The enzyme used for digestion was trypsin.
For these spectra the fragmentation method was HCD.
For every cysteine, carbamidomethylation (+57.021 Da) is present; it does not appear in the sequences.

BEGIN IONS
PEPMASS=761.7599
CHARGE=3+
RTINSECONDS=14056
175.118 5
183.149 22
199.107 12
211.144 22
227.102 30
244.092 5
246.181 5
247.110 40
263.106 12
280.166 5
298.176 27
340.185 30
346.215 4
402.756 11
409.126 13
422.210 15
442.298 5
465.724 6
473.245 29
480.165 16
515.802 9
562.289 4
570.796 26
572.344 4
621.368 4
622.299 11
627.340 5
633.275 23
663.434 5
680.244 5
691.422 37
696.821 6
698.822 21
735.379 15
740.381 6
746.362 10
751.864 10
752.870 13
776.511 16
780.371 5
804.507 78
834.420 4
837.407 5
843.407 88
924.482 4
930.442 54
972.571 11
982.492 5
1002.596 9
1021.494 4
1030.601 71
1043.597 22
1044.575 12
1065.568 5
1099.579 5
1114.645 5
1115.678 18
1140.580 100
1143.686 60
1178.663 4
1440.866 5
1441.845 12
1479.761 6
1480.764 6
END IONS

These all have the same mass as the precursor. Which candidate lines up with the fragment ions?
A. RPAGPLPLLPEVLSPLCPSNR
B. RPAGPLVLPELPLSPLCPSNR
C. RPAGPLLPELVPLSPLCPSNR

The answer is B. How many b and y ions does each candidate match? 9 for A, 22 for B and 13 for C.

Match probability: 99%
Peak assignments:
175.118	y1
473.245	y4
633.275	y5
746.362	y6
843.407	y7
422.210	y7²⁺
930.442	y8
465.724	y8²⁺
1140.580	y10
570.796	y10²⁺
627.340	y11²⁺
1479.761	y13
740.381	y13²⁺
691.422	b7
346.215	b7²⁺
804.507	b8
402.756	b8²⁺
1030.601	b10
515.802	b10²⁺
1143.686	b11
572.344	b11²⁺
1440.866	b14
776.511	a8
183.149	internal-PL-CO
199.107	internal-PE-CO
211.144	internal-PL
227.102	internal-PE
280.166	internal-PLS-H2O
298.176	internal-PLS
340.185	internal-LPE
1480.764	y13 13C